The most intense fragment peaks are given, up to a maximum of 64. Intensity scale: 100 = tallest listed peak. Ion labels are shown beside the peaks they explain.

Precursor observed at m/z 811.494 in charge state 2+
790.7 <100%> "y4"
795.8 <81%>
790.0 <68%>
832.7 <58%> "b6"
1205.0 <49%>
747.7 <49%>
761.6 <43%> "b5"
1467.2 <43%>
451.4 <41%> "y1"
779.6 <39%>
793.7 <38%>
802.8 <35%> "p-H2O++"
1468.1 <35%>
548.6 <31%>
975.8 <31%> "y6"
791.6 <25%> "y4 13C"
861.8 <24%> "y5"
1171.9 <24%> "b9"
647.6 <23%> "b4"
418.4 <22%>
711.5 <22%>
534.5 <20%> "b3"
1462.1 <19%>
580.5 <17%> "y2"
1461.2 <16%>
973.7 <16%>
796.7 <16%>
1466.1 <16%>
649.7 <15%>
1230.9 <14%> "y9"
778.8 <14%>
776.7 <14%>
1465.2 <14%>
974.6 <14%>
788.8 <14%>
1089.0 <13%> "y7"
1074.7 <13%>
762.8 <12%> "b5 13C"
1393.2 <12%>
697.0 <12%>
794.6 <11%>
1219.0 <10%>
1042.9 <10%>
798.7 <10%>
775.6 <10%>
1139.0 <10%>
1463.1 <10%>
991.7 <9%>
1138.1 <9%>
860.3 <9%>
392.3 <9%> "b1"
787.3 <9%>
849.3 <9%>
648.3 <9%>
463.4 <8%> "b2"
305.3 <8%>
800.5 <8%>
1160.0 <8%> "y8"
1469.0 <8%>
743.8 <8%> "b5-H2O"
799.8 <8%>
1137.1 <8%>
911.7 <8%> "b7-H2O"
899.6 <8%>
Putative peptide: [+304.2071]-SAALNAPIEK[+304.2071] [secure, 99%]
Mods: a TMTpro tag on the N-terminus and a TMTpro tag on K10; Share of listed intensity explained: 38%; Species: Homo sapiens; Specificity: one end was not made by the enzyme

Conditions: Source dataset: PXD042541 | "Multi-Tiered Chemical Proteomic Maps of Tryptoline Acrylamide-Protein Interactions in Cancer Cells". The sample analysed here came from Homo sapiens. Sample conditions: strain: Ramos; material: cells. Protease: trypsin. Spectra were acquired by CID fragmentation. Fragment tolerance: 0.5 m/z.